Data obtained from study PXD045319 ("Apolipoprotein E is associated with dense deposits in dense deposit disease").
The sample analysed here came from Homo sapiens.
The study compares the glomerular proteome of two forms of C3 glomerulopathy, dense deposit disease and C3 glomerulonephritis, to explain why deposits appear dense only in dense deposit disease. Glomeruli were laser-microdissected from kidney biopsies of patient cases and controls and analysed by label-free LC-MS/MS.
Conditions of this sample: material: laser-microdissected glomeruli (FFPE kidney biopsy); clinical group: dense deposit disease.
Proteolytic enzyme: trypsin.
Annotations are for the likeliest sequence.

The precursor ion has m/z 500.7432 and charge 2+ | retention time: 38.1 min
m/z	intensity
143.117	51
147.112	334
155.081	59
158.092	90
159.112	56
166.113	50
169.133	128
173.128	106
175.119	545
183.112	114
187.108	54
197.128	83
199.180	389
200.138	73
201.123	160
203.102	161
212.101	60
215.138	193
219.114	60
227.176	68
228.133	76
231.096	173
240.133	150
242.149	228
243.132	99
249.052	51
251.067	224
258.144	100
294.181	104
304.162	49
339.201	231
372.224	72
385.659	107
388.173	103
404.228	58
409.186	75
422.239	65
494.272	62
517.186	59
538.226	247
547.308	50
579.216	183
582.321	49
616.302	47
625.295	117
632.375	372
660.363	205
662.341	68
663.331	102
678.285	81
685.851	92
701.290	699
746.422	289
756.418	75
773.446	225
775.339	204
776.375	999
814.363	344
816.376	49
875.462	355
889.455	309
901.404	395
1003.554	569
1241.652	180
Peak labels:
* 175.119 = y1 +R
* 409.186 = y3 +AM[Dioxidation]
* 538.226 = y4 +E
* 701.290 = y5 +Y
* 814.363 = y6 +I
* 901.404 = y7 +S
* 187.108 = b2 +VS
* 663.331 = b6
* 158.092 = y1-NH3
* 159.112 = a2
Putative peptide: VSIYEAM[Dioxidation]R
Match confidence: highly likely
Modified residues: dioxidation on M7
Formula: C42H69N11O15S
Monoisotopic mass: 999.4695 Da
Error: +2.3 ppm
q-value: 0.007
Observed mass: 999.472 Da